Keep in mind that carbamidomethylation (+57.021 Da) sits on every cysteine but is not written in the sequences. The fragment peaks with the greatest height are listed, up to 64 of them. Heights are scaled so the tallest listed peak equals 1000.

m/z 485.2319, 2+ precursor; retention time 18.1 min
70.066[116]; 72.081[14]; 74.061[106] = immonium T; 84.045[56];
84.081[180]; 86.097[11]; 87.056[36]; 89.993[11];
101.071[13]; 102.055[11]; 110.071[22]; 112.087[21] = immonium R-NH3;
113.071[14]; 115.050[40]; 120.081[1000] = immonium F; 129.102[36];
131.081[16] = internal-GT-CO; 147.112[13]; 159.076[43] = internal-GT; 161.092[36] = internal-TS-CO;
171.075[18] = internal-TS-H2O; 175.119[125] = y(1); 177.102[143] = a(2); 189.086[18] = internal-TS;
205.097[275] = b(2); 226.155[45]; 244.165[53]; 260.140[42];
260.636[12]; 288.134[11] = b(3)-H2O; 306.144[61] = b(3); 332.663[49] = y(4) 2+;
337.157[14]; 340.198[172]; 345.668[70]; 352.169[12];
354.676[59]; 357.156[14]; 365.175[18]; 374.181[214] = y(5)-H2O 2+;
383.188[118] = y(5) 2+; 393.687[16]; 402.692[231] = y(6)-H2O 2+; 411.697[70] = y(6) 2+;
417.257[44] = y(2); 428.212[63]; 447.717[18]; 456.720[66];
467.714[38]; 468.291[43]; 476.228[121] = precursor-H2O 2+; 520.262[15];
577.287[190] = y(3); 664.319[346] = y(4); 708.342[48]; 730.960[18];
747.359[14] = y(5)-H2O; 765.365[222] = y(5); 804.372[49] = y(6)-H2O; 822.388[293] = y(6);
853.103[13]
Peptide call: FGTSCK[GG]R
Estimated confidence: very high, 99%
Modified residues: a diglycine remnant of ubiquitin on K6 | Elemental formula: C39H64N14O13S | Bonds covered: 6 of 6 | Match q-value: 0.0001 | Neutral mass: 968.449 Da

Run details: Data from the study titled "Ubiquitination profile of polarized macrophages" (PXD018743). The sample derives from Mus musculus. The sample: material: macrophages; treatment: lipopolysaccharide; extract: K-ε-GG ubiquitin remnant peptide enrichment. Protein cleavage by trypsin. Spectra were acquired by HCD fragmentation; the instrument was Q Exactive.